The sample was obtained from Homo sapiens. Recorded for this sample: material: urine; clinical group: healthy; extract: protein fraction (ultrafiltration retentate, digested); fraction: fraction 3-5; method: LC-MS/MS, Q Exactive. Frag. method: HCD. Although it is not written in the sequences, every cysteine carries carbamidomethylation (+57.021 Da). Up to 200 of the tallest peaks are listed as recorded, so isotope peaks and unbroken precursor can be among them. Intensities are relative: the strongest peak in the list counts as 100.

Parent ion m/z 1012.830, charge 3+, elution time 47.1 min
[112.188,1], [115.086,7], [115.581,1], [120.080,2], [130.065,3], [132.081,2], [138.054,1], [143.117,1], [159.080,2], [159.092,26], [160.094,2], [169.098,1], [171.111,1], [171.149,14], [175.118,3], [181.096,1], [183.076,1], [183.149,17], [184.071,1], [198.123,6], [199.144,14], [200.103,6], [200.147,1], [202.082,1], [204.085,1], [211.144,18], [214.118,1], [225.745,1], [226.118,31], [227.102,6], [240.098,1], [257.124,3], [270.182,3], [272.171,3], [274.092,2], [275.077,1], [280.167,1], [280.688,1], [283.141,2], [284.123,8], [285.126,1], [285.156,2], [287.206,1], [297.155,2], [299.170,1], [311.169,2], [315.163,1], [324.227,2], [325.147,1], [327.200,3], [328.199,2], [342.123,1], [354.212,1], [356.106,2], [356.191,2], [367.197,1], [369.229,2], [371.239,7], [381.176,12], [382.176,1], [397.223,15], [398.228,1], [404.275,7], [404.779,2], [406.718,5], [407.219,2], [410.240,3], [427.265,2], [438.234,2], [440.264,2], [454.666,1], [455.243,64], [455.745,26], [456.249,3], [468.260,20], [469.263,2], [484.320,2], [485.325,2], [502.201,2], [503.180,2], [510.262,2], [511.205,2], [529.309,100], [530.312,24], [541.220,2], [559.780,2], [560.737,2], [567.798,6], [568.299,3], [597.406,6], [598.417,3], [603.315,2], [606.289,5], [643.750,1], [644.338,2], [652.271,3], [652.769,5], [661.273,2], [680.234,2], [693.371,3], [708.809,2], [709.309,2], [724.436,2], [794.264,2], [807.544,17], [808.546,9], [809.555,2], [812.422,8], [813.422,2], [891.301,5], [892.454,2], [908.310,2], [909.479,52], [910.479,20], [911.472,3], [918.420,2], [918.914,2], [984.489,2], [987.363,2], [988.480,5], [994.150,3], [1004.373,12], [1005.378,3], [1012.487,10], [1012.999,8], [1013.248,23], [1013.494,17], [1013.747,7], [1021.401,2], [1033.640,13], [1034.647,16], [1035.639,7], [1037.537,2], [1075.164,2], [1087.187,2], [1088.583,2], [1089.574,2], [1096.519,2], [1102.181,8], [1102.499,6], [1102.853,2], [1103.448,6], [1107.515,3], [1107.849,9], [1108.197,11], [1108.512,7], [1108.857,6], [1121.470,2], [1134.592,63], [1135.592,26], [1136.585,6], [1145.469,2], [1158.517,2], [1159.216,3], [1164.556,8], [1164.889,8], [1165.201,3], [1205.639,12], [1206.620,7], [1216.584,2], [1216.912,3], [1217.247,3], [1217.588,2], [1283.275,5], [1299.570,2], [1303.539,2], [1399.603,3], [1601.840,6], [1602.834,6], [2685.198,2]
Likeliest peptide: QEDFCNNLVNSLPLWAPQPPADPGSLR selected as M+1
Chance of being right: 0.90
Mods: only the fixed ones; Theoretical neutral mass: 3034.4607 Da; Cleavages seen: 12 of 26; Protein match: CD177 antigen (CD177, Q8N6Q3); Organism: Homo sapiens
Labelled peaks: 529.309 y5, 455.243 y9(2+), 1134.592 y11, 909.479 y9, 226.118 internal PQ, 1135.592 y11 13C, 455.745 y9(2+) 13C, 159.092 imm W, 530.312 y5 13C, 468.260 internal PLWA, 910.479 y9 13C, 211.144 internal LP, 183.149 internal LP-CO, 397.223 internal PLW, 381.176 internal PPAD, 1205.639 y12, 1004.373 b8-NH3, 1012.487 precursor(3+), 812.422 y8, 284.123 internal PAD, 198.123 internal PQ-CO, 1601.840 y15, 1103.448 b9-NH3, 567.798 y11(2+), 1602.834 y15 13C, 406.718 y8(2+), 606.289 internal PQPPAD, 891.301 b7-NH3, 568.299 y11(2+) 13C, 456.249 y9(2+) 13C2, 693.371 internal PLWAPQ, 327.200 internal NLV, 175.118 y1, 1005.378 b8-NH3 13C, 1021.401 b8, 469.263 internal PLWA 13C, 510.262 y10-H2O(2+), 603.315 y12(2+), 407.219 y8(2+) 13C, 297.155 internal APQ, 1037.537 y10, 892.454 y9-NH3, 813.422 y8 13C, 644.338 y6, 1303.539 b11-H2O, 908.310 b7, 160.094 imm W 13C, 503.180 b4-NH3, 120.080 imm F, 680.234 b5, 324.227 internal LPL, 356.106 b3-NH3, 202.082 internal NS, 214.118 internal VN, 398.228 internal PLW 13C, 240.098 b2-H2O, 285.126 internal PAD 13C, 315.163 internal NSL, 169.098 internal AP, 184.071 internal NS-H2O, 382.176 internal PPAD 13C